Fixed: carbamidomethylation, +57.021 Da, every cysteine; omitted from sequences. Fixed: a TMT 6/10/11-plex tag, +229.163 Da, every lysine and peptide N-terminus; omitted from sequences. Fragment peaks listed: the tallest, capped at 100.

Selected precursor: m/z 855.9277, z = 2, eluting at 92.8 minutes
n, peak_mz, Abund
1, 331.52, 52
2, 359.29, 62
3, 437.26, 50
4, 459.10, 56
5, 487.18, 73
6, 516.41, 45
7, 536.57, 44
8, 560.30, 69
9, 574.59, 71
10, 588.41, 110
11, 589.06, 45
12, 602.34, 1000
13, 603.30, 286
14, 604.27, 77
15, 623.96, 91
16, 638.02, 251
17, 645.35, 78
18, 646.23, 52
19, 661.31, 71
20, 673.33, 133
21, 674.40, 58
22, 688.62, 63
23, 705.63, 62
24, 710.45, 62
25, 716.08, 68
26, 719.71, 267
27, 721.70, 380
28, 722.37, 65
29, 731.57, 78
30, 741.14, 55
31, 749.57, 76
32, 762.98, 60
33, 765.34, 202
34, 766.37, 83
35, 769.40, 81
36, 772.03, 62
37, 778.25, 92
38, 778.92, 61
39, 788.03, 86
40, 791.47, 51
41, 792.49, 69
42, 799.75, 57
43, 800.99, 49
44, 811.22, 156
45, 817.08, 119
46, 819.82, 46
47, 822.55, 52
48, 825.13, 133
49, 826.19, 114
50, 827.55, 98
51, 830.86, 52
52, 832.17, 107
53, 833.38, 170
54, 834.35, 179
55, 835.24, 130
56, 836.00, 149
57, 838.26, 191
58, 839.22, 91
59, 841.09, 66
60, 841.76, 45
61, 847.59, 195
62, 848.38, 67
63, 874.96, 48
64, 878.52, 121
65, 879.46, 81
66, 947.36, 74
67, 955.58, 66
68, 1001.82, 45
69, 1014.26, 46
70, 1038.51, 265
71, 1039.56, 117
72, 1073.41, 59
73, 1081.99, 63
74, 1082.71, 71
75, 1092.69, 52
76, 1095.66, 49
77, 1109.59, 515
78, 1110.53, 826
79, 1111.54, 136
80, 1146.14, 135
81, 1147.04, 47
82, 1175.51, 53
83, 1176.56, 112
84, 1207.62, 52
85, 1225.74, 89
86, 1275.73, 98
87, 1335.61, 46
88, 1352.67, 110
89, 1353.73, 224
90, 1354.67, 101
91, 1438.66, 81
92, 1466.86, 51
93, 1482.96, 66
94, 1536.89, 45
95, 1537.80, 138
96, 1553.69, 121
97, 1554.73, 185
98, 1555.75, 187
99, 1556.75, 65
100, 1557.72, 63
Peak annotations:
- 437.26: y3 +YVR
- 673.33: y5 +HV
- 833.38: y6 +C
- 1109.59: y8 +YL
- 1352.67: y10 +QD
- 359.29: b1 +E
- 487.18: b2 +Q
- 602.34: b3 +D
- 765.34: b4 +Y
- 878.52: b5 +L
- 1038.51: b6 +C
- 1175.51: b7 +H
- 588.41: b7++
- 638.02: b8++ +V
- 1536.89: b10 +YV
- 1207.62: y9-NH3
- 1335.61: y10-NH3
- 603.30: b3 iso1
- 674.40: y5 iso1
- 766.37: b4 iso1
- 879.46: b5 iso1
- 1039.56: b6 iso1
First choice: EQDYLCHVYVR
Estimated confidence: 99%
Monoisotopic mass: 1709.8398 Da; Precursor mass error: +0.6 ppm; Matched intensity: 33%; Backbone bonds with an ion: 9 of 10; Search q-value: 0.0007; Protein's organism: Homo sapiens; Precursor neutral mass: 1709.841 Da

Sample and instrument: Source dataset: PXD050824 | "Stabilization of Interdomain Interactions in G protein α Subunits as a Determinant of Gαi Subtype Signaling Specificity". The sample is from Homo sapiens. Digestion protease: trypsin. These are CID spectra acquired on Orbitrap Fusion. Fragments were measured at unit resolution, so match them within 0.5 m/z.